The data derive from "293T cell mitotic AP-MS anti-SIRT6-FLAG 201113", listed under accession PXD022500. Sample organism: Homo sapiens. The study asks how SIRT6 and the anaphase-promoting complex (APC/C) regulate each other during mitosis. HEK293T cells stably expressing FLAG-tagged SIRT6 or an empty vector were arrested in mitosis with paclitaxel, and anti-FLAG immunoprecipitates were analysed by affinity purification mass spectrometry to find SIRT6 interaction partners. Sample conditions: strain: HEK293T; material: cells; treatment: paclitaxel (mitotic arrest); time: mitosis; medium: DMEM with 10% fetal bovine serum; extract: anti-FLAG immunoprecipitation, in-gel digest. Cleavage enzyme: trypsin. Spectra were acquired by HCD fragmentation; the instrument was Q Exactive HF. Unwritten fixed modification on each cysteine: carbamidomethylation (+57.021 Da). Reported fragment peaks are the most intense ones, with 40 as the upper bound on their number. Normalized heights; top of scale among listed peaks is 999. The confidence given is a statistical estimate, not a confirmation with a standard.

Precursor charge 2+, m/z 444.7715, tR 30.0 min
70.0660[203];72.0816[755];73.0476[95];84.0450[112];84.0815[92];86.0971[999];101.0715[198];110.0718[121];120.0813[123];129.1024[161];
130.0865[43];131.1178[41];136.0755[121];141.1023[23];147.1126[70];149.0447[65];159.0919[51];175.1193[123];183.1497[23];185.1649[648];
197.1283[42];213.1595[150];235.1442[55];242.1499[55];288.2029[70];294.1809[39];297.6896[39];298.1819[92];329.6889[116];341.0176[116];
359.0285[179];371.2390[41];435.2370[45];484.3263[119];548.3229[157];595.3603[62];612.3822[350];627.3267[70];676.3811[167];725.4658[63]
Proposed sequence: VLQLM[Oxidation]LR
Posterior probability: 99%
Mods: oxidation on M5; Calculated mass: 887.5263 Da; Cleavages seen: 5 of 6; Protein: DNA replication licensing factor MCM5 (MCM5, P33992); Location: 711-717
Peak assignments:
70.0660[203] "n/a";72.0816[755] "immonium V";73.0476[95] "n/a";84.0450[112] "immonium Q-NH3";84.0815[92] "n/a";86.0971[999] "immonium L/I";101.0715[198] "immonium Q";110.0718[121] "n/a";120.0813[123] "n/a";129.1024[161] "n/a";
130.0865[43] "n/a";131.1178[41] "n/a";136.0755[121] "n/a";141.1023[23] "n/a";147.1126[70] "n/a";149.0447[65] "n/a";159.0919[51] "n/a";175.1193[123] "y1+";183.1497[23] "n/a";185.1649[648] "a2+";
197.1283[42] "n/a";213.1595[150] "b2+";235.1442[55] "n/a";242.1499[55] "internal LQ";288.2029[70] "y2+";294.1809[39] "n/a";297.6896[39] "n/a";298.1819[92] "n/a";329.6889[116] "n/a";341.0176[116] "n/a";
359.0285[179] "n/a";371.2390[41] "y3-CH4SO+";435.2370[45] "y3+";484.3263[119] "y4-CH4SO+";548.3229[157] "y4+";595.3603[62] "n/a";612.3822[350] "y5-CH4SO+";627.3267[70] "n/a";676.3811[167] "y5+";725.4658[63] "y6-CH4SO+"